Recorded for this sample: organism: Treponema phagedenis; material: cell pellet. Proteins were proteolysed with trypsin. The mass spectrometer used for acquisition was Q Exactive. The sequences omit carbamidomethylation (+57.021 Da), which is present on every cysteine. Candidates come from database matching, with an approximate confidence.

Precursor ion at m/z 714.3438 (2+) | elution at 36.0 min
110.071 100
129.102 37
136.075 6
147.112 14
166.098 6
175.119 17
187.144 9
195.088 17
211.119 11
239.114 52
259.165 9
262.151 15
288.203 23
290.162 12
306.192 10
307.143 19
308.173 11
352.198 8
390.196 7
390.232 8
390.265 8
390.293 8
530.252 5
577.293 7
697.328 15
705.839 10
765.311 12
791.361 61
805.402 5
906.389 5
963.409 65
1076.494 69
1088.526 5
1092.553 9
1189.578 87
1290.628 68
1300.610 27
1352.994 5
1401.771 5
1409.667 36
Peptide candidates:
1) HTIIGDFNHMSR, 99%
Molecular formula: C61H94N20O18S | From protein: Kinase, PfkB family (FUT82_03075, A0A0B7GU92) | Protein positions: 313-324 | Precursor neutral mass: 1426.673 Da | Order not shown by the fragments: F7-N8, H9-M10
Fragment assignments:
110.071 100 H immonium
129.102 37 unknown
136.075 6 unknown
147.112 14 unknown
166.098 6 unknown
175.119 17 y1
187.144 9 unknown
195.088 17 unknown
211.119 11 a2
239.114 52 b2
259.165 9 unknown
262.151 15 y2
288.203 23 unknown
290.162 12 unknown
306.192 10 unknown
307.143 19 unknown
308.173 11 unknown
352.198 8 b3
390.196 7 unknown
390.232 8 unknown
390.265 8 unknown
390.293 8 unknown
530.252 5 y4
577.293 7 unknown
697.328 15 unknown
705.839 10 precursor-NH3^2
765.311 12 unknown
791.361 61 y6
805.402 5 unknown
906.389 5 y7
963.409 65 y8
1076.494 69 y9
1088.526 5 unknown
1092.553 9 unknown
1189.578 87 y10
1290.628 68 y11
1300.610 27 unknown
1352.994 5 unknown
1401.771 5 unknown
1409.667 36 unknown